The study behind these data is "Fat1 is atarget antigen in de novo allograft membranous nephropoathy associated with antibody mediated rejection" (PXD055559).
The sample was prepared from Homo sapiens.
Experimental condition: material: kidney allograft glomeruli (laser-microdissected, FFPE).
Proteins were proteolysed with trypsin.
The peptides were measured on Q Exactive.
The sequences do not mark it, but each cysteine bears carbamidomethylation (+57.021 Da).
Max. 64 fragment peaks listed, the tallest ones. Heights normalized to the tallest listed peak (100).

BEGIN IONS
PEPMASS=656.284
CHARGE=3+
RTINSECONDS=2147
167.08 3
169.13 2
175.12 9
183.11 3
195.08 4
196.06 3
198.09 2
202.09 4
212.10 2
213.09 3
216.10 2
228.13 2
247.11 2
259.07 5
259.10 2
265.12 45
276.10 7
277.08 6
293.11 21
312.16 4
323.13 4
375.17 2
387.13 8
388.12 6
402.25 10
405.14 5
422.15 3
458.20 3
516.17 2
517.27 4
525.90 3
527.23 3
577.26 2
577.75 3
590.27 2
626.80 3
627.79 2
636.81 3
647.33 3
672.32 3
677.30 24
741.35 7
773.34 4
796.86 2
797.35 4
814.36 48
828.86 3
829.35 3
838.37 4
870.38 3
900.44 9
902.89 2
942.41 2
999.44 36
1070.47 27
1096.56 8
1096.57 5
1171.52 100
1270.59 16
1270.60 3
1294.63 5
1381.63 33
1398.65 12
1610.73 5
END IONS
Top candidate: YEEM(+15.99)QVTAGQHCDNLR [near certain, 99%]
PTMs: oxidation on M4
Molecular formula: C79H123N25O30S2
Monoisotopic mass: 1965.8309 Da
Bonds covered: 13 of 15
Source protein: Keratin, type II cuticular Hb4 (KRT84, Q9NSB2)
Species: Homo sapiens
Observed mass: 1965.830 Da
Assignments: 175.12 = y1, 228.13 = int. QV, 259.07 = int. EM(+15.99)-H2O, 265.12 = a2, 276.10 = int. M(+15.99)Q, 277.08 = int. EM(+15.99), 293.11 = b2, 375.17 = int. M(+15.99)QV, 387.13 = int. EM(+15.99)Q-H2O, 402.25 = y3, 405.14 = int. EM(+15.99)Q, 422.15 = b3, 517.27 = y4, 527.23 = y9-NH3²⁺, 577.26 = y10-H2O²⁺, 577.75 = y10-NH3²⁺, 626.80 = y11-H2O²⁺, 677.30 = y5, 741.35 = y13-CH4SO²⁺, 773.34 = y13²⁺, 814.36 = y6, 828.86 = y14-H2O²⁺, 829.35 = y14-NH3²⁺, 942.41 = y7, 999.44 = y8, 1070.47 = y9, 1171.52 = y10, 1270.60 = y11, 1381.63 = y12-NH3, 1398.65 = y12, 1610.73 = y14-CH4SO